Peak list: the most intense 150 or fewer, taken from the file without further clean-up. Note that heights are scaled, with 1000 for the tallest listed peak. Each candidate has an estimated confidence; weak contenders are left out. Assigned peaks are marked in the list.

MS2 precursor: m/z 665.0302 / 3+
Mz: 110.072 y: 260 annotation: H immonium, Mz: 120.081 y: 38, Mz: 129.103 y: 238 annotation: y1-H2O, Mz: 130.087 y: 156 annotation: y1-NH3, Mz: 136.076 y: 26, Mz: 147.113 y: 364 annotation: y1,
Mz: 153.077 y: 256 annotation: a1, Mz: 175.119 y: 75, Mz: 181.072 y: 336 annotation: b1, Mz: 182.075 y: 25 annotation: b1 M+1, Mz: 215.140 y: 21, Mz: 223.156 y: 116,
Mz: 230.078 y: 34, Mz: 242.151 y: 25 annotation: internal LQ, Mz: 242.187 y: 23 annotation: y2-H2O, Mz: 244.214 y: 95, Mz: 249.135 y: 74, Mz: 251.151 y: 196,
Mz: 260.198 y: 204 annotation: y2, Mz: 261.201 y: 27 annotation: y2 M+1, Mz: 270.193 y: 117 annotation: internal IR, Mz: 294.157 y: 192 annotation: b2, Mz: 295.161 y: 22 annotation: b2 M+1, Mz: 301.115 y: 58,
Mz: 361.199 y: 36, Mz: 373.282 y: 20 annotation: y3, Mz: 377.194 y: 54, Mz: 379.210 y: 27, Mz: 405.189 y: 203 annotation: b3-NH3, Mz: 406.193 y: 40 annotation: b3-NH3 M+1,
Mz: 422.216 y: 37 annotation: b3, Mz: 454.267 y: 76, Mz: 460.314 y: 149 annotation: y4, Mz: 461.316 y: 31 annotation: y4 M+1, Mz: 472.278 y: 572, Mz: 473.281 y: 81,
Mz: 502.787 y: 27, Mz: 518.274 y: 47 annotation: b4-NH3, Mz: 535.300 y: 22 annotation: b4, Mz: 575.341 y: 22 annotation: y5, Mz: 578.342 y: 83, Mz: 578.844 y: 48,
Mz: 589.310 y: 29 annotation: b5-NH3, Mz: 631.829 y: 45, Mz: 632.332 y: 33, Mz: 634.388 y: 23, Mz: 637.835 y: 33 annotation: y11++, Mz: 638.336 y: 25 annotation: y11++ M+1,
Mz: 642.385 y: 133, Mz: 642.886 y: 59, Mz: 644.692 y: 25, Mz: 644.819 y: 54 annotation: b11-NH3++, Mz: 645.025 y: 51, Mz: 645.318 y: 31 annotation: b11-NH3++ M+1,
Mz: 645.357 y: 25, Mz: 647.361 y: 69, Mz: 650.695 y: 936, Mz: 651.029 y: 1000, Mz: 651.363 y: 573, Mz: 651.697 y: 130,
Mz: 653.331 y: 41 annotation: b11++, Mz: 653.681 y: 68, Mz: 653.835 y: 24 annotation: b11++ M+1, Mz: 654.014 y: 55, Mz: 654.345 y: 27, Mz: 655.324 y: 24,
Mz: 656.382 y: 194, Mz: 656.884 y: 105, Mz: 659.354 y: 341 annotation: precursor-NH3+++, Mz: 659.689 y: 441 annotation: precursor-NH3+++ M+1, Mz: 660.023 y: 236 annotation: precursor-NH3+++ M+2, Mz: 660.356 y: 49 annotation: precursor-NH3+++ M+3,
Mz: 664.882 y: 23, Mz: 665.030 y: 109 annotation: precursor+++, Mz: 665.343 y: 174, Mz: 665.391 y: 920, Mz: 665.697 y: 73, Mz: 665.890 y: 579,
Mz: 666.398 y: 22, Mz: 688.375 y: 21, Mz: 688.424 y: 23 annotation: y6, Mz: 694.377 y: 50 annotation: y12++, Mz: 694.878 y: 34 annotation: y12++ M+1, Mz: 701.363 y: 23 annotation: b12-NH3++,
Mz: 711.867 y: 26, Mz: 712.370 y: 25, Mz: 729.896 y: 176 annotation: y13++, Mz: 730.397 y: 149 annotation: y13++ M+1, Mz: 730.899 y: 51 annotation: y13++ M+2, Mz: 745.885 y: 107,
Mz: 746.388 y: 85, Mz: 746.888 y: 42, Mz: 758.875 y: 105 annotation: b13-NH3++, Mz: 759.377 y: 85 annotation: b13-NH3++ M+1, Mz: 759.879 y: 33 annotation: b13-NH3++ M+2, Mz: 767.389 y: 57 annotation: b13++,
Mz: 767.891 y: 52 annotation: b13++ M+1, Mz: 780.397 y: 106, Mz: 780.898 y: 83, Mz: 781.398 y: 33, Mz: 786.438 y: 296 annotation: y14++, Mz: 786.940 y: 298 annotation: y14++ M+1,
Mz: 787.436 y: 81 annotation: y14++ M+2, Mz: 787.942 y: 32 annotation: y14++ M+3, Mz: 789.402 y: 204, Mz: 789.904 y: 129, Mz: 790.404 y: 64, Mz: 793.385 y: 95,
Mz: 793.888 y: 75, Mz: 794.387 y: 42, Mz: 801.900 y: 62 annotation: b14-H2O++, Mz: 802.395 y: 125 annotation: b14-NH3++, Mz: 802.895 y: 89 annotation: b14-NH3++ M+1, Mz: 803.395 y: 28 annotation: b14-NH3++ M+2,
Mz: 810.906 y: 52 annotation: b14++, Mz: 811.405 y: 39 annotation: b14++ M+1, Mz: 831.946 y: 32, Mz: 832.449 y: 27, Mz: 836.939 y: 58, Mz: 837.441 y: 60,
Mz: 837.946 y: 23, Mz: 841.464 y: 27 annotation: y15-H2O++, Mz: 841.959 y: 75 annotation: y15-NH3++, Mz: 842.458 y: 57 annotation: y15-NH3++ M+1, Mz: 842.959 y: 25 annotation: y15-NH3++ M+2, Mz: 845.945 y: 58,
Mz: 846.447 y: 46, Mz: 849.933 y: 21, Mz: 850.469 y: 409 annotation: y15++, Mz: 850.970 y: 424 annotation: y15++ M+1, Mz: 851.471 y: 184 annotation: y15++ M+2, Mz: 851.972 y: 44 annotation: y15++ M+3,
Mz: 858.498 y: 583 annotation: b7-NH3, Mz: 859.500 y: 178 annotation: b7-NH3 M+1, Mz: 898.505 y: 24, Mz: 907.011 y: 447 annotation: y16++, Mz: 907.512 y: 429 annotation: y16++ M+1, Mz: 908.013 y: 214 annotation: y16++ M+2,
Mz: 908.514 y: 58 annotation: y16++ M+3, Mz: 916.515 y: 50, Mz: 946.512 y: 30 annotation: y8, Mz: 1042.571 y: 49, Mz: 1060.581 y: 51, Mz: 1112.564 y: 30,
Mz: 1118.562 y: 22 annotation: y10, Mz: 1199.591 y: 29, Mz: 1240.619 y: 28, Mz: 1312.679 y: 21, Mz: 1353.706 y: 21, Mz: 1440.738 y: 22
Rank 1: (+43.01)-HLQLAIRGDEELDSLIK, probability 99%
Molecular formula: C86H145N25O29
Calculated monoisotopic mass: 1992.0640 Da
Backbone bonds with an ion: 14 of 16
Measured neutral mass: 1992.069 Da
Order not fixed by the main ion series: G8-D9

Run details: Origin (species): Homo sapiens. Sample details: clinical group: histologically normal; time: fetal; material: ovary; extract: basic reversed-phase peptide fractionation; method: basic reversed-phase fractionation, LTQ Orbitrap Velos; fraction: 24. Digestion of the proteins employed trypsin. Method used for fragmentation: HCD.